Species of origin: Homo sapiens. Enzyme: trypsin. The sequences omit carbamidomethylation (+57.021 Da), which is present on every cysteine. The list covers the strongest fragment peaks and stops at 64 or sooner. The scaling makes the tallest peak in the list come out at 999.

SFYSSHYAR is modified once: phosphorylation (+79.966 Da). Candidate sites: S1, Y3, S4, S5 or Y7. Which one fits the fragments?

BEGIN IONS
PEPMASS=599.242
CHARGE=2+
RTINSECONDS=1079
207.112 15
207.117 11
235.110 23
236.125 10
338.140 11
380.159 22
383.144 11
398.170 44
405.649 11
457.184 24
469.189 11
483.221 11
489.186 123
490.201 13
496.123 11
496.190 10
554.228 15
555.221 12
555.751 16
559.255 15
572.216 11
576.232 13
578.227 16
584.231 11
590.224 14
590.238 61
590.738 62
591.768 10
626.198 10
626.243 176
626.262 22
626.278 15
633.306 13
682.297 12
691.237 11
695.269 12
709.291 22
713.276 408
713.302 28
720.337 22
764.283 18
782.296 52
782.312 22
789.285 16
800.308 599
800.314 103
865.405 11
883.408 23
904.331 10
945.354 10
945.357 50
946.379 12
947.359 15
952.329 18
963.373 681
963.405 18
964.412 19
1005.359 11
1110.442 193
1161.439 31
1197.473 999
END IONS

Site assignment: Y7 (SFYSSHY[Phospho]AR). With the modification on Y7 there is a fit to y3 at 489.186, y4 at 626.243 and b6 at 709.291; with it on S5 there is not. ion(s): y3 at 489.186, y4 at 626.243 and y5 at 713.276 | fits: Y7 | does not fit: S4. The site that agrees with y4 at 626.243, y5 at 713.276 and y6 at 800.308 is Y7 and not Y3.

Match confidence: 99%
Matched peaks:
- 207.112: a2
- 235.110: b2
- 380.159: b3-H2O
- 398.170: b3
- 489.186: y3
- 554.228: b5-H2O
- 590.238: precursor-H2O++
- 590.738: precursor-H2O++ isotope
- 626.243: y4
- 695.269: y5-H2O
- 709.291: b6
- 713.276: y5
- 782.296: y6-H2O
- 800.308: y6
- 945.357: y7-H2O
- 952.329: b7
- 963.373: y7
- 1005.359: b8-H2O
- 1110.442: y8
- 1197.473: precursor